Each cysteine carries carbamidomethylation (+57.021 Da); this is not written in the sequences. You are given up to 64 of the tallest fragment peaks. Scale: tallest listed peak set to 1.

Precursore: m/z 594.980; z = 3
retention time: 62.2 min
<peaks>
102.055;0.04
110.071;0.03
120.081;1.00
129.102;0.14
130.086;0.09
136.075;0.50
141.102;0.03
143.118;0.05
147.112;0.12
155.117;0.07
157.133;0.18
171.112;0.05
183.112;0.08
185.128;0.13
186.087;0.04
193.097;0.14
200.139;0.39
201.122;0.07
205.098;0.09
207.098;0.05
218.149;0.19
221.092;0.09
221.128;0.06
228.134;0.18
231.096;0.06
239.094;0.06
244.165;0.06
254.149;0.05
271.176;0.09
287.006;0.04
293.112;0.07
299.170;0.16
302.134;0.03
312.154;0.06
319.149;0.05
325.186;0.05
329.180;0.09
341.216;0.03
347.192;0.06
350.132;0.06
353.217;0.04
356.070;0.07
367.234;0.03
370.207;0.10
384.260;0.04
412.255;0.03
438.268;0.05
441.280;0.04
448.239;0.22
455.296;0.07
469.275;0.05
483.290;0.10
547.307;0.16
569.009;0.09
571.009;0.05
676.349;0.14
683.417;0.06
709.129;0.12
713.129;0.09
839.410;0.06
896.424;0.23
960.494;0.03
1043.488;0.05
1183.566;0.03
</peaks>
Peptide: LAGGLAVGTFGYEVTEAK
Probability: 99%
Modifications: none
Molecular formula: C81H127N19O26
Share of listed intensity explained: 77%
Source protein: Outer membrane protein beta-barrel domain-containing protein (HMPREF9195_00661, A0AA87TFW9)
Protein positions: 117-134
Order not shown by the fragments: L1-A2, V7-F10
Fragment assignments: 147.112 is y1, 218.149 is y2, 347.192 is y3, 448.239 is y4, 547.307 is y5, 676.349 is y6, 839.410 is y7, 896.424 is y8, 185.128 is b2, 299.170 is b4, 412.255 is b5, 483.290 is b6, 129.102 is y1-H2O, 130.086 is y1-NH3, 200.139 is y2-H2O, 201.122 is y2-NH3, 329.180 is y3-H2O, 1183.566 is y11-H2O, 157.133 is a2, 271.176 is a4, 384.260 is a5, 455.296 is a6, 143.118 is int GL-CO, 171.112 is int GL, 186.087 is int AGG, 193.097 is int GY-CO, 205.098 is int FG, 221.092 is int GY, 228.134 is int GGL, 231.096 is int TE, 293.112 is int YE, 302.134 is int TEA, 341.216 is int GLAV, 350.132 is int GYE, 102.055 is imm(E), 120.081 is imm(F), 136.075 is imm(Y)

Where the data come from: Sample conditions: material: cell pellet. The proteins were cleaved with trypsin. Note that the instrument was Q Exactive.